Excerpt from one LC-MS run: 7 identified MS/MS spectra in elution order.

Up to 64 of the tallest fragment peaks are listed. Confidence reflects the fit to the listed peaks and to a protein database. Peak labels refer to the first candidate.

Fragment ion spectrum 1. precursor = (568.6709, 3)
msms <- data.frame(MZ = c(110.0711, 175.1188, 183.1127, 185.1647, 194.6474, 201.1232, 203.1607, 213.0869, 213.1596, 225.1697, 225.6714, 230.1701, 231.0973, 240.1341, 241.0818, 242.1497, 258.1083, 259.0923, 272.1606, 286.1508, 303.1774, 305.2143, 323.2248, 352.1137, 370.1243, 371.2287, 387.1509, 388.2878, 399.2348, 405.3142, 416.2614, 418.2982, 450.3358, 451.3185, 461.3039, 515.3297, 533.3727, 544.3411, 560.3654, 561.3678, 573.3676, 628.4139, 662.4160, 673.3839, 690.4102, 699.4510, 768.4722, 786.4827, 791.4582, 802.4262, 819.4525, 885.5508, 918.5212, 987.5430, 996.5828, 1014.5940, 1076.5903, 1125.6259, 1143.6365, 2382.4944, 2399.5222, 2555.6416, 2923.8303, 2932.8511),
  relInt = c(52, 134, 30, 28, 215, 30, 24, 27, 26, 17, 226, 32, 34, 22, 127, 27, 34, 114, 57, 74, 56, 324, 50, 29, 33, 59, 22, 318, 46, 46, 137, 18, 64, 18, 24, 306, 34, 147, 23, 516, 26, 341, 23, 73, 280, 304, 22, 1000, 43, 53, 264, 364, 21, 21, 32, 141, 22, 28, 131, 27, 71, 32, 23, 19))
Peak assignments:
175.1188  y_1
303.1774  y_2
416.2614  y_3
515.3297  y_4
628.4139  y_5
699.4510  y_6
786.4827  y_7
885.5508  y_8
1014.5940  y_9
1143.6365  y_10
561.3678  b_2
690.4102  b_3
819.4525  b_4
918.5212  b_5
1076.5903  b_7
286.1508  y_2-NH3
399.2348  y_3-NH3
768.4722  y_7-H2O
996.5828  y_9-H2O
1125.6259  y_10-H2O
544.3411  b_2-NH3
673.3839  b_3-NH3
802.4262  b_4-NH3
987.5430  b_6-H2O
405.3142  a_1
533.3727  a_2
662.4160  a_3
791.4582  a_4
185.1647  internal IV-CO
213.1596  internal IV
231.0973  internal EE-CO
241.0818  internal EE-H2O
242.1497  internal IQ
258.1083  internal QE
259.0923  internal EE
272.1606  internal SAI
371.2287  internal VSAI
387.1509  internal QEE
305.2143  tag ion
Putative peptide: K[TMTpro]QEEVSAIVIQR (fairly confident); else [TMTpro]-KQEEVSAIVIQR (doubtful)
The fragments leave the site open.
Theoretical neutral mass: 1702.9902 Da; Bond coverage: 10 of 11

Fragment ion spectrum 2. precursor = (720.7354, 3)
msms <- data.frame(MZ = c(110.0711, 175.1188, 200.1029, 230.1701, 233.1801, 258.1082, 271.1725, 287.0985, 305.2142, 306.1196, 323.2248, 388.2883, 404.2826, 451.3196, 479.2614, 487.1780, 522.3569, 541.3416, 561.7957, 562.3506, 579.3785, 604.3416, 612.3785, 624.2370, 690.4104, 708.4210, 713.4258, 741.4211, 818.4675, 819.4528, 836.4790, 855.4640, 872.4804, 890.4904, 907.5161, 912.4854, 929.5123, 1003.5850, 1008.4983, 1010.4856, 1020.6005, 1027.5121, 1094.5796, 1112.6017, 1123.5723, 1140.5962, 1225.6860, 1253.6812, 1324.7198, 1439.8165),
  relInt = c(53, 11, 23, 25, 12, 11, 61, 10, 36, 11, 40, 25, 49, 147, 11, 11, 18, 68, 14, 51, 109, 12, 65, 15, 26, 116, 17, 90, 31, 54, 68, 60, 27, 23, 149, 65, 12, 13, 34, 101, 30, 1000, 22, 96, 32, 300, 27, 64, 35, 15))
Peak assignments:
451.3196  y_1
579.3785  y_2
708.4210  y_3
836.4790  y_4
907.5161  y_5
1020.6005  y_6
404.2826  b_1
541.3416  b_2
271.1725  b_2^2
612.3785  b_3
741.4211  b_4
855.4640  b_5
912.4854  b_6
1027.5121  b_7
1140.5962  b_8
1253.6812  b_9
1324.7198  b_10
562.3506  y_2-NH3
690.4104  y_3-H2O
818.4675  y_4-H2O
819.4528  y_4-NH3
890.4904  y_5-NH3
1010.4856  b_7-NH3
1123.5723  b_8-NH3
561.7957  b_8-H2O^2
713.4258  a_4
1112.6017  a_8
1225.6860  a_9
200.1029  internal AQ
258.1082  internal QE
287.0985  internal NGD
110.0711  imm H
305.2142  tag ion
Putative peptide: [TMTpro]-VHAENGDLIAQEQK[TMTpro] (confident)
Theoretical neutral mass: 2159.1832 Da; Bond coverage: 13 of 13

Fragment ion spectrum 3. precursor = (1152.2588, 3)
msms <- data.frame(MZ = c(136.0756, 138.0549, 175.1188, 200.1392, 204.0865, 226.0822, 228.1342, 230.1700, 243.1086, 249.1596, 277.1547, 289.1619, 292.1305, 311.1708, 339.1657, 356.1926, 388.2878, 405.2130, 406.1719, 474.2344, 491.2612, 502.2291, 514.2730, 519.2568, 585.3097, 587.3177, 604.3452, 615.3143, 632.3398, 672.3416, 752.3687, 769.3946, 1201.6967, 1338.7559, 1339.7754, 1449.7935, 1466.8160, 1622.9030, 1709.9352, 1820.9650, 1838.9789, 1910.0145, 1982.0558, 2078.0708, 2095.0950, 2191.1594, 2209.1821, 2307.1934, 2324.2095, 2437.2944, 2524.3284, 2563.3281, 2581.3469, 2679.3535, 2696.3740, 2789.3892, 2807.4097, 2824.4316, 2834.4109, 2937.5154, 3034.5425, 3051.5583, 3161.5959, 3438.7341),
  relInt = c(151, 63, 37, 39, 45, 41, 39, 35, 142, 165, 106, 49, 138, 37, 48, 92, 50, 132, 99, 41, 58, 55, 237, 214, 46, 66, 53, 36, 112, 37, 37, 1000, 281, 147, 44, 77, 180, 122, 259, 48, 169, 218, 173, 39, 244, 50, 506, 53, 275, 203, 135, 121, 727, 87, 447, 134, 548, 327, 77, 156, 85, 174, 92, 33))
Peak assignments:
175.1188  y_1
289.1619  y_3
514.2730  y_5
585.3097  y_6
672.3416  y_7
769.3946  y_8
1201.6967  y_9
1338.7559  y_10
1466.8160  y_11
1622.9030  y_13
1709.9352  y_14
1838.9789  y_15
1910.0145  y_16
2095.0950  y_18
277.1547  b_2
405.2130  b_3
519.2568  b_4
632.3398  b_5
752.3687  y_8-NH3
1449.7935  y_11-NH3
1820.9650  y_15-H2O
2078.0708  y_18-NH3
2191.1594  y_19-NH3
2563.3281  y_23-NH3
3161.5959  y_28-NH3
502.2291  b_4-NH3
615.3143  b_5-NH3
249.1596  a_2
491.2612  a_4
604.3452  a_5
200.1392  internal NI-CO
228.1342  internal NI
243.1086  internal QN
292.1305  internal YQ
356.1926  internal QNI
406.1719  internal YQN
136.0756  imm Y
Putative peptide: IYQNIQDGSLDLNAAESGVQHK[TMTpro]PSAPQGGR (confident)
Theoretical neutral mass: 3453.7561 Da; Bond coverage: 18 of 29

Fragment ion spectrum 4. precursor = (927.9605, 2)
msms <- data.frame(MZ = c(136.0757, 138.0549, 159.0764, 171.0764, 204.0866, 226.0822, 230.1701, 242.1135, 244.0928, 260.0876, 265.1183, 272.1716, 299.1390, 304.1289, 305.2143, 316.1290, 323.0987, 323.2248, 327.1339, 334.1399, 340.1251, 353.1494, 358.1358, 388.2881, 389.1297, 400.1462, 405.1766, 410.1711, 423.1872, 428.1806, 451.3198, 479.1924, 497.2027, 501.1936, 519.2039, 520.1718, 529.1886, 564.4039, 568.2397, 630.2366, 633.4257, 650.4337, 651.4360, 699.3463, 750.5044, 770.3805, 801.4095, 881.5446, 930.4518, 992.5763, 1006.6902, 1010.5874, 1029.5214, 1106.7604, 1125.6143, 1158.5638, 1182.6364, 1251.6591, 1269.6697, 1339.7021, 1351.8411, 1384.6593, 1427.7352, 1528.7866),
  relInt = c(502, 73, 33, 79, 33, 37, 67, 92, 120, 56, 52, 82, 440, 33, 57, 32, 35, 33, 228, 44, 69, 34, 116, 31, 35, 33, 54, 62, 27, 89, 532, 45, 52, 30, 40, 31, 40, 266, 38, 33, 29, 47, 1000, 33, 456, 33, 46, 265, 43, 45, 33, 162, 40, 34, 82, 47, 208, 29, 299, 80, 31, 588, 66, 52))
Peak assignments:
451.3198  y_1
564.4039  y_2
651.4360  y_3
750.5044  y_4
881.5446  y_5
1010.5874  y_6
1125.6143  y_7
1182.6364  y_8
1269.6697  y_9
1427.7352  y_11
1528.7866  y_12
327.1339  b_2
428.1806  b_3
633.4257  y_3-H2O
992.5763  y_6-H2O
1251.6591  y_9-H2O
410.1711  b_3-H2O
497.2027  b_4-H2O
568.2397  b_5-H2O
299.1390  a_2
159.0764  internal SA
260.0876  internal SGD
265.1183  internal YT
389.1297  internal SGDE
423.1872  internal YTSA
136.0757  imm Y
305.2143  tag ion
Putative peptide: YYTSASGDEMVSLK[TMTpro] (confident)
Theoretical neutral mass: 1853.9042 Da; Bond coverage: 11 of 13

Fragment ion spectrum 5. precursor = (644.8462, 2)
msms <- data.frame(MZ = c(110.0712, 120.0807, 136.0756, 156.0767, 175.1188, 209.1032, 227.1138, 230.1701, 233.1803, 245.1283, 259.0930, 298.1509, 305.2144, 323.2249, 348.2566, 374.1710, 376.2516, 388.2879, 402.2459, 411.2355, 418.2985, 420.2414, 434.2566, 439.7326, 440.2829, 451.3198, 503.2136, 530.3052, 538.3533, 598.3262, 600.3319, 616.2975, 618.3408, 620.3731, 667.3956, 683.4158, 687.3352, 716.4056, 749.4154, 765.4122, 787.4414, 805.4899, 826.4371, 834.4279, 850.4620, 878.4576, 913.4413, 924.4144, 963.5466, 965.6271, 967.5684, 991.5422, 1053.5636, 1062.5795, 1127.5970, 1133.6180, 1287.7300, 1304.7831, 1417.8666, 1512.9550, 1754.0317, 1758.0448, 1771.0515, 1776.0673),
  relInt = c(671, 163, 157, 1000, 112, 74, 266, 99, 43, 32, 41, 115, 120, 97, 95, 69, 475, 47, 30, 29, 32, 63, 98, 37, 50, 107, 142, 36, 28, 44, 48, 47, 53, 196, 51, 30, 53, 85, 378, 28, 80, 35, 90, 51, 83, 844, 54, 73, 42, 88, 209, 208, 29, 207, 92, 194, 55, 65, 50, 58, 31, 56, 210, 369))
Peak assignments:
156.0767  y_1
227.1138  y_2
298.1509  y_3
411.2355  y_4
913.4413  y_8
376.2516  b_1
620.3731  b_3
749.4154  b_4
878.4576  b_5
991.5422  b_6
1062.5795  b_7
1133.6180  b_8
209.1032  y_2-H2O
348.2566  a_1
850.4620  a_5
963.5466  a_6
245.1283  internal PF
259.0930  internal EE
374.1710  internal PFE
503.2136  internal PFEE
616.2975  internal PFEEI
687.3352  internal PFEEIA
110.0712  imm H
120.0807  imm F
305.2144  tag ion
Putative peptide: [TMTpro]-APFEEIAAH (confident)
Theoretical neutral mass: 1287.6784 Da; Bond coverage: 7 of 8

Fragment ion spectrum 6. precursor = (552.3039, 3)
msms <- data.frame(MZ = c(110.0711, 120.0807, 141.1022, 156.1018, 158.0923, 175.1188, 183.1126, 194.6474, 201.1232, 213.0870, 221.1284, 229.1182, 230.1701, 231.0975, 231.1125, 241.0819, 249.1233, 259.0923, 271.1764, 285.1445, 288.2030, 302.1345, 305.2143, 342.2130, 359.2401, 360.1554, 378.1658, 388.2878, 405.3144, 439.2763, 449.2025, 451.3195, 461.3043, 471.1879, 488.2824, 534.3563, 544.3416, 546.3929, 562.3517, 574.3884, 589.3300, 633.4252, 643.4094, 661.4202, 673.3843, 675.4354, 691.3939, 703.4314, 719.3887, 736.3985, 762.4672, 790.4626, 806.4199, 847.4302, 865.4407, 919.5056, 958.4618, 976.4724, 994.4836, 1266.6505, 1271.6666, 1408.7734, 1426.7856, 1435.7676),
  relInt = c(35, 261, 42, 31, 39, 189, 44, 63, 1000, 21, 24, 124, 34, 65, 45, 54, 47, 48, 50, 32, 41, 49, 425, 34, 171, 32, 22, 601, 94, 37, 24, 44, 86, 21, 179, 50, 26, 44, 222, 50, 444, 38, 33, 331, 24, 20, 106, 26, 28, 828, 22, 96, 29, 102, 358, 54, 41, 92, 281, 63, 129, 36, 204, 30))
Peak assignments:
175.1188  y_1
288.2030  y_2
359.2401  y_3
488.2824  y_4
589.3300  y_5
736.3985  y_6
865.4407  y_7
994.4836  y_8
1426.7856  y_9
229.1182  b_2
661.4202  b_3
790.4626  b_4
919.5056  b_5
158.0923  y_1-NH3
271.1764  y_2-NH3
342.2130  y_3-NH3
847.4302  y_7-H2O
976.4724  y_8-H2O
1408.7734  y_9-H2O
643.4094  b_3-H2O
201.1232  a_2
633.4252  a_3
762.4672  a_4
213.0870  internal TE-H2O
221.1284  internal FT-CO
231.0975  internal TE
231.1125  internal FT-H2O
241.0819  internal EE-H2O
249.1233  internal FT
259.0923  internal EE
302.1345  internal TEA
360.1554  internal EFT-H2O
378.1658  internal EFT
449.2025  internal FTEA
534.3563  internal K[TMTpro]E-CO
544.3416  internal K[TMTpro]E-H2O
546.3929  internal LK[TMTpro]
562.3517  internal K[TMTpro]E
673.3843  internal K[TMTpro]EE-H2O
675.4354  internal LK[TMTpro]E
691.3939  internal K[TMTpro]EE
120.0807  imm F
305.2143  tag ion
Putative peptide: DLK[TMTpro]EEFTEALR (confident)
Theoretical neutral mass: 1653.8898 Da; Bond coverage: 9 of 10

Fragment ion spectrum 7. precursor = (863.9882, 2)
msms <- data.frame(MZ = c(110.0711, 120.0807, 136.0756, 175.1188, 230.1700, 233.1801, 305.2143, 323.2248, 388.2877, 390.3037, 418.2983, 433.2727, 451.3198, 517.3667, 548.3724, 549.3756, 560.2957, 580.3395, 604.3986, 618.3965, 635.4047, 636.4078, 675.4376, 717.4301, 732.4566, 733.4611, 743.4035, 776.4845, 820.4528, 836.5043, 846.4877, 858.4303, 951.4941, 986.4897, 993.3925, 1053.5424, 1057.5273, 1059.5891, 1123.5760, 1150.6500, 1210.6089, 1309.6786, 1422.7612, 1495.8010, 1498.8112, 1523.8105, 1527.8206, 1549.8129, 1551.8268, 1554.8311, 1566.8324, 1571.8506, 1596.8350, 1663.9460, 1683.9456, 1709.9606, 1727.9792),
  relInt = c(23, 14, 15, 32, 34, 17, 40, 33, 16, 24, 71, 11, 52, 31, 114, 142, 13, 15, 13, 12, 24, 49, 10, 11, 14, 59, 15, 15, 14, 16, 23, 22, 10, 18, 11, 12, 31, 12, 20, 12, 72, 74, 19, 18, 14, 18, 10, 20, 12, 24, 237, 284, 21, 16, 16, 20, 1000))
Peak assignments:
175.1188  y_1
820.4528  y_8
951.4941  y_9
1123.5760  y_11
1210.6089  y_12
1309.6786  y_13
418.2983  b_1
517.3667  b_2
604.3986  b_3
675.4376  b_4
776.4845  b_5
1150.6500  b_9
390.3037  a_1
305.2143  tag ion
Putative peptide: [TMTpro]-LVSATMSGVTTSLR (fairly confident)
Theoretical neutral mass: 1725.9620 Da; Bond coverage: 8 of 13

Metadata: The sample was obtained from Rattus norvegicus. Hippocampus homogenized in 8 M urea/HEPES by sonication, reduced with TCEP, alkylated with iodoacetamide, trypsin digested; TMTpro labelled, fractionated, phosphopeptides enriched for phospho runs; analysed on Q Exactive HF. Recorded for this sample: material: hippocampus; time: young adult (8 weeks old at start); tmt mix: ethanol gavage and water gavage rats; fraction: 17. Proteolytic enzyme: trypsin. The instrument in this experiment was Q Exactive HF.